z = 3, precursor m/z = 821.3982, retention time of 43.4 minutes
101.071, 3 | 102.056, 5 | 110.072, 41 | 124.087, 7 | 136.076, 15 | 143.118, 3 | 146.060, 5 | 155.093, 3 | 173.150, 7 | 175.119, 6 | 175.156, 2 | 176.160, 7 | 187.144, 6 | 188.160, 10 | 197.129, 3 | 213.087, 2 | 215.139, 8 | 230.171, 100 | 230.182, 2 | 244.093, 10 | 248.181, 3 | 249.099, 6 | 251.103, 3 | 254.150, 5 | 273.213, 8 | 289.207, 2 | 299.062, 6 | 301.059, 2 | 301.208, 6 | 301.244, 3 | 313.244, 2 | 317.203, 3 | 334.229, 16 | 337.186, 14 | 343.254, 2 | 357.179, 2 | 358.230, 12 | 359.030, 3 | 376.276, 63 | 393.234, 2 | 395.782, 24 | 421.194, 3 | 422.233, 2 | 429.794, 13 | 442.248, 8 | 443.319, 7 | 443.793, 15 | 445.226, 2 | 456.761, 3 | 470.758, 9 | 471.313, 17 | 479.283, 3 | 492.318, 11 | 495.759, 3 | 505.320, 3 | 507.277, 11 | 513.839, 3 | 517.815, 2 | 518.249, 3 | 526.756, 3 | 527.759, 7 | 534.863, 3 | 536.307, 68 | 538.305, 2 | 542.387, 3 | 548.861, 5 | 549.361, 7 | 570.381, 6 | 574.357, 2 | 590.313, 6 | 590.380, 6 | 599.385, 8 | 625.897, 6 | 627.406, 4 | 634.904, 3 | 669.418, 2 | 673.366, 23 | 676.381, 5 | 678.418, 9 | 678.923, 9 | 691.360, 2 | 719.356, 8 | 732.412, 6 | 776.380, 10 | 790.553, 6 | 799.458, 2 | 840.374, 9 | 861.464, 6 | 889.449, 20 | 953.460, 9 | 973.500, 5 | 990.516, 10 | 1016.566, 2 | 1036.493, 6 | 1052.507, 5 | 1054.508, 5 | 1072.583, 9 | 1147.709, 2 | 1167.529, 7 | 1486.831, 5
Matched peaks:
376.28,y_1 +K(tmt)
536.31,y_2 +C(cam)
673.37,y_3 +H
337.19,y_3²⁺
889.45,y_5 +SE
445.23,y_5²⁺
1052.51,y_6 +Y
526.76,y_6²⁺
1167.53,y_7 +D
317.20,b_1 +(tmt)-S
507.28,b_2 +W(kyn)
840.37,b_5 +M(ox)EG
953.46,b_6 +L
1054.51,b_7 +T
590.31,b_3-CH4SO
719.36,b_4-CH4SO
776.38,b_5-CH4SO
990.52,b_7-CH4SO
1036.49,b_7-H2O
289.21,a_1
479.28,a_2
357.18,int. LQD
101.07,imm(Q)
102.06,imm(E)
110.07,imm(H)
136.08,imm(Y)
230.17,intact tag
Best match: (tmt)-SW(kyn)M(ox)EGLTLQDYSEHC(cam)K(tmt)
Confidence in the match: fairly high
Mods: a TMT 6/10/11-plex tag on the N-terminus, oxidation to kynurenine on W2, oxidation on M3, carbamidomethylation on C15 and a TMT 6/10/11-plex tag on K16; Monoisotopic mass: 2461.1659 Da; Share of listed intensity explained: 52%; Source protein: 26S proteasome non-ATPase regulatory subunit 14 (Psmd14, O35593); Location: 224-239; Protein's organism: Mus musculus; Measured neutral mass: 2461.173 Da

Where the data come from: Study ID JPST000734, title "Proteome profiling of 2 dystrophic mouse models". The sample was prepared from Mus musculus. Conditions of this sample: strain: C57BL/6 background; material: tibialis anterior muscle; health: mixed: healthy and Duchenne muscular dystrophy models; time: 16 weeks of age; multiplexed genotypes: wild type, mdx, mdx52 (3 mice each); fraction: IEF fraction 57. The peptides come from proteins digested with trypsin. Spectra from Q Exactive, fragmentation method HCD.